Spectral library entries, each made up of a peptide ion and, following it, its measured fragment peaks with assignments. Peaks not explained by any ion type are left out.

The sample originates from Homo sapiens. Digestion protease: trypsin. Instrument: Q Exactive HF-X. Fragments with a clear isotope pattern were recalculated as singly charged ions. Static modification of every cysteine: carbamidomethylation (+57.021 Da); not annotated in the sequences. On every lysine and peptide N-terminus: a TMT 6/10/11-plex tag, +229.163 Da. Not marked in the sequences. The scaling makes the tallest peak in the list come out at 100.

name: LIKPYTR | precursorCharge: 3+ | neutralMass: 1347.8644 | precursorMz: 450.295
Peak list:
1348.875, int 100 (precursor+)
1073.716, int 14 (b(5)+)
1045.720, int 19 (a(5)+)
1006.628, int 12 (y(6)+)
893.543, int 6 (y(5)+)
813.598, int 54 (b(3)+)
785.603, int 12 (a(3)+)
536.284, int 19 (y(4)+)
519.258, int 8 (y(4)-NH3+)
456.339, int 12 (b(2)+)
362.172, int 2 (PYT internal)
343.255, int 21 (b(1)+)
315.260, int 8 (a(1)+)
276.167, int 4 (y(2)+)
259.141, int 7 (y(2)-NH3+)
230.171, int 76 (whole tag)
175.119, int 48 (y(1)+)
158.093, int 11 (y(1)-NH3+)
136.076, int 5 (imm(Y))
112.087, int 7 (imm(R-NH3))
Estimated confidence: very strong, 98%